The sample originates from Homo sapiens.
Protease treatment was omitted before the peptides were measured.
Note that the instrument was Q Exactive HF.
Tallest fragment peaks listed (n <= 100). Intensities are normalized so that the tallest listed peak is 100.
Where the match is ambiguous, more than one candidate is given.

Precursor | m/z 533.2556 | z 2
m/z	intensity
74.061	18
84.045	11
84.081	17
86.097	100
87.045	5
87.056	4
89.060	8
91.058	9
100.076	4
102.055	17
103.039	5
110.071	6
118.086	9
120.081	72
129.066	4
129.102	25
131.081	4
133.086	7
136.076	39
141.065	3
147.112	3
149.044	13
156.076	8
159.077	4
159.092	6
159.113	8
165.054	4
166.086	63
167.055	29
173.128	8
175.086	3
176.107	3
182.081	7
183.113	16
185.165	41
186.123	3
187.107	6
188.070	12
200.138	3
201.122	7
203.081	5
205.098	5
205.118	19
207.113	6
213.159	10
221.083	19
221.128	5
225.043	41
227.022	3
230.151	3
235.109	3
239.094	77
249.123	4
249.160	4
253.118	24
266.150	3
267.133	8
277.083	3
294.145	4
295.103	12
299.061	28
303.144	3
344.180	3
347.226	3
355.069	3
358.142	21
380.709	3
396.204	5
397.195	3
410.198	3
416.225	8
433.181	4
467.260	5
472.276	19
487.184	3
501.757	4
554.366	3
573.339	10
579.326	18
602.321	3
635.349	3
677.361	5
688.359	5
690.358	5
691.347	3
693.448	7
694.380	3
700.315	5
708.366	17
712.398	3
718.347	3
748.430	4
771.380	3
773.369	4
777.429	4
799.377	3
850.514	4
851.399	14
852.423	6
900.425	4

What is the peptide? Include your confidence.
[Gln->pyro-Glu]-QVM[Oxidation]EGRVTF
Estimated probability: 0.99
Runners-up: -

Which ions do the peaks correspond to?
74.061: imm. T, 84.045: a1, 102.055: imm. E, 120.081: imm. F, 166.086: y1, 183.113: a2, 249.123: y2-18, 267.133: y2, 294.145: b3-64, 358.142: b3, 433.181: internal VM[Oxidation]EG, 487.184: b4, 579.326: y5, 690.358: y6-18, 691.347: y6-17, 700.315: b6, 708.366: y6, 771.380: a7, 799.377: b7, 900.425: b8

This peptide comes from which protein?
ADP-ribosylation factor-binding protein GGA2 (GGA2, Q9UJY4), residues 312 to 320.